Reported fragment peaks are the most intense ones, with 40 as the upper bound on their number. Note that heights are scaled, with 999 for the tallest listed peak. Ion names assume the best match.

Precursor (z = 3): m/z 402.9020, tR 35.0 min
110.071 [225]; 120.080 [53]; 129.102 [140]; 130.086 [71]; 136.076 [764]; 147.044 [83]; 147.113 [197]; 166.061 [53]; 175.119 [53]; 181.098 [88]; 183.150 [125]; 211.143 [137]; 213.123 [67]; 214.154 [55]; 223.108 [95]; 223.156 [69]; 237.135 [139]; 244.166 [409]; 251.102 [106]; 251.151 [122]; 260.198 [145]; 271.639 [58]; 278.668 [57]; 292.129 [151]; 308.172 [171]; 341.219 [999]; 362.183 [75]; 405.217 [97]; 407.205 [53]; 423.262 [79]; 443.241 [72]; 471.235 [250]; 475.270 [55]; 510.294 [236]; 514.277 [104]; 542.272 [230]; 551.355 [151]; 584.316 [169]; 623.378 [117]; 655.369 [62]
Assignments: 147.113 (y1); 260.198 (y2); 423.262 (y3); 510.294 (y4); 623.378 (y5); 237.135 (b2); 308.172 (b3); 471.235 (b4); 584.316 (b5); 129.102 (y1-H2O); 130.086 (y1-NH3); 443.241 (a4); 223.108 (int. SY-CO); 251.102 (int. SY); 110.071 (imm(H)); 136.076 (imm(Y))
Proposed peptide: VHAYIISYLK
P(correct): 90%
Competing matches: none close
Elemental formula: C59H91N13O14 | Calculated monoisotopic mass: 1205.6808 Da | Error: +2.8 ppm | Explained intensity: 47% | Order not fixed by the main ion series: V1-H2

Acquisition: The biological material was derived from Homo sapiens. Proteolysis: trypsin. Fragmentation = HCD.